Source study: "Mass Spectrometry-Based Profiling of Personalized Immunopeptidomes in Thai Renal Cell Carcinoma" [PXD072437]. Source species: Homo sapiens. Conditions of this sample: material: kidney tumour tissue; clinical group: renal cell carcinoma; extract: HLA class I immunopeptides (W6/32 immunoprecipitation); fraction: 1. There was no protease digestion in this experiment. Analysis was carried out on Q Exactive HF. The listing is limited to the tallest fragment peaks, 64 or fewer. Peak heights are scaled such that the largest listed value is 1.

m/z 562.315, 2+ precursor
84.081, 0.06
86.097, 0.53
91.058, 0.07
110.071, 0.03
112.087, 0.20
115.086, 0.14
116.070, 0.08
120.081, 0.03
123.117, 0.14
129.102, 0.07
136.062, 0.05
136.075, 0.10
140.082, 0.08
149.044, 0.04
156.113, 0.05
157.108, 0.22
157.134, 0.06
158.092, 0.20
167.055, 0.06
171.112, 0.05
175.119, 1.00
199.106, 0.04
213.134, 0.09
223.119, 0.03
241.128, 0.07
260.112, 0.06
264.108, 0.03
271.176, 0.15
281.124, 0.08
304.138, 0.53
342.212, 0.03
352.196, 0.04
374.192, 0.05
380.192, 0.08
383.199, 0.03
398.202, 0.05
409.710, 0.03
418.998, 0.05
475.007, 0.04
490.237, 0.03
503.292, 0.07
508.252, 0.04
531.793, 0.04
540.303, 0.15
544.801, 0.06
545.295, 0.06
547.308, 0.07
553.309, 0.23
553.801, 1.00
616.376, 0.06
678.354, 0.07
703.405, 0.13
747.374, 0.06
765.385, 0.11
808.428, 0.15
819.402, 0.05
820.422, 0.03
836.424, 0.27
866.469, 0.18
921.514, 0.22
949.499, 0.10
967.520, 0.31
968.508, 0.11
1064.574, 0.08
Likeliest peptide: RTYSLGSALR
How sure: 99%
Alternatives: none found
Mods: none | Molecular formula: C48H82N16O15 | Calculated monoisotopic mass: 1122.6146 Da | Explained intensity: 68% | Species: Homo sapiens | Observed mass: 1122.615 Da
Ion assignments:
imm. L/I: 86.097
imm. R-NH3: 112.087
imm. Y: 136.075
y1-H2O: 157.108
y1-NH3: 158.092
internal LG: 171.112
y1: 175.119
b2-NH3: 241.128
y2-NH3: 271.176
y3-NH3: 342.212
b7-H2O²⁺: 374.192
b7²⁺: 383.199
b8-H2O²⁺: 409.710
b4-H2O: 490.237
y5: 503.292
b4: 508.252
prec-H2O²⁺: 553.309
prec-NH3²⁺: 553.801
y6: 616.376
b6: 678.354
y7: 703.405
b7-H2O: 747.374
b7: 765.385
a8: 808.428
b8-NH3: 819.402
b8: 836.424
y8: 866.469
a9: 921.514
b9: 949.499
y9: 967.520